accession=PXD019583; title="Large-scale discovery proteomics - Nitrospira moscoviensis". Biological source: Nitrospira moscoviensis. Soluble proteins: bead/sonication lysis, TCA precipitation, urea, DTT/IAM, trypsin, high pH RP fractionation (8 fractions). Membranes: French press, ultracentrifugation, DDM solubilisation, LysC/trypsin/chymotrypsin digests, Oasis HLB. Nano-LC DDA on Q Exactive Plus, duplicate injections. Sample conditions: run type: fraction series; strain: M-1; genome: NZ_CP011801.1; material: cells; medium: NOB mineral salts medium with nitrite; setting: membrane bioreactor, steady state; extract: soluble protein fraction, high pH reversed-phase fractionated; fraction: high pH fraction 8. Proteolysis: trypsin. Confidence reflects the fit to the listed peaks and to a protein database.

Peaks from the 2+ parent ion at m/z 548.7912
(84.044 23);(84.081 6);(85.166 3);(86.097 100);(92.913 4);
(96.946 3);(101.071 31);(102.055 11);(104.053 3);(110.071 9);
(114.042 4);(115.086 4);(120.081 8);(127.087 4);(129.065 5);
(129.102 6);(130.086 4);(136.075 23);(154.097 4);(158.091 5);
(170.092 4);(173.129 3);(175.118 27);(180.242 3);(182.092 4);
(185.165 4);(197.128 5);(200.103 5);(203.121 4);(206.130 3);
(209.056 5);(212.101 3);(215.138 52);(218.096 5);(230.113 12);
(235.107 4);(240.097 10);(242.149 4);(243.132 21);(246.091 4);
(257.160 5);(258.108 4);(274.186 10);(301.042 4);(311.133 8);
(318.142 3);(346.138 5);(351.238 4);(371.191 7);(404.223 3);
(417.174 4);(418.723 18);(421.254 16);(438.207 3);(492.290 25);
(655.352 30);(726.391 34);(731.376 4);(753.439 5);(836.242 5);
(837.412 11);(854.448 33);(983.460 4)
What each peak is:
ion	m/z
y1 +R	175.12
y2 +V	274.19
y3 +F	421.25
y4 +A	492.29
y5 +Y	655.35
y6 +A	726.39
y7 +Q	854.45
b2 +LE	243.13
b3 +Q	371.19
y1-17	158.09
y2-17	257.16
a2	215.14
int QA	200.10
int EQ-28	230.11
int AY	235.11
int EQ-18	240.10
int EQ	258.11
immonium E-18	84.04
immonium L/I	86.10
immonium Q	101.07
immonium E	102.06
immonium F	120.08
immonium Y	136.08
Best match: LEQAYAFVR
Match probability: 99%
Mods: none | Error: -3.1 ppm | Share of listed intensity explained: 72% | Organism: Nitrospira moscoviensis | Observed mass: 1095.568 Da | Residues whose order the peaks leave open: L1-E2